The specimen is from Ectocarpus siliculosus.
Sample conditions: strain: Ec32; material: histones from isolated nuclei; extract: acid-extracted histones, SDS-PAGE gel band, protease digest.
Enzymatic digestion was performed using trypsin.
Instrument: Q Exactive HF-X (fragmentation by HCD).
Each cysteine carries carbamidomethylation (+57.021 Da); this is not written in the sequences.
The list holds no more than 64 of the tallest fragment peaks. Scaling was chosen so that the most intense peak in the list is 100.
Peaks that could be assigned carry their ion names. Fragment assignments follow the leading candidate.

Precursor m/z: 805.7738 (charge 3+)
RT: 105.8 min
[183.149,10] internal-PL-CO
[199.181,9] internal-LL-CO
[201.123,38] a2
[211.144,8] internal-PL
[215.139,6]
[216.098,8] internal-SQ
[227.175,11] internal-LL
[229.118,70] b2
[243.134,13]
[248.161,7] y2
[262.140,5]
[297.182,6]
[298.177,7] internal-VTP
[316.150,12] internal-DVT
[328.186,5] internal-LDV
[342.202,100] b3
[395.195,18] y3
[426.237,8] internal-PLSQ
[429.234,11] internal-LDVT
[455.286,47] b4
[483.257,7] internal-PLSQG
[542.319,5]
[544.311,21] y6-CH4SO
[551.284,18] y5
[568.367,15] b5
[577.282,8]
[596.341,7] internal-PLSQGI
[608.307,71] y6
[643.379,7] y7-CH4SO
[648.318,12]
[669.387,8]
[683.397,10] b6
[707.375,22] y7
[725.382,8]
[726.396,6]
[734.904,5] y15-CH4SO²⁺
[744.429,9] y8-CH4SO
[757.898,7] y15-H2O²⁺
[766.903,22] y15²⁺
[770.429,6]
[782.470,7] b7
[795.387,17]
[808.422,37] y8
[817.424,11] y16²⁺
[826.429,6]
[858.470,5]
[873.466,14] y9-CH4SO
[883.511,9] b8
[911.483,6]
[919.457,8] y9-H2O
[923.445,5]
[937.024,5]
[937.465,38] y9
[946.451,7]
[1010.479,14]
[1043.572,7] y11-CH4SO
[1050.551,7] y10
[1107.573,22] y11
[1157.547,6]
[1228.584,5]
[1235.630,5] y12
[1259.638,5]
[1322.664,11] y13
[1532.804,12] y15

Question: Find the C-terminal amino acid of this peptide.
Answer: K = lysine.

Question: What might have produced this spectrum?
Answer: DLLLLDVTPLSQGIETVGGVM(+15.99)TK [firm, 99%]
Likely co-fragmented peptide: LELAQFDELEAFSQFASDLDK/3 at m/z 806.06, with b2 243.13, y2 262.14, y5 577.28, y6 648.32, y7 795.39, y8 923.45, b8 946.45, y9 1010.48, y10 1157.55, y11 1228.58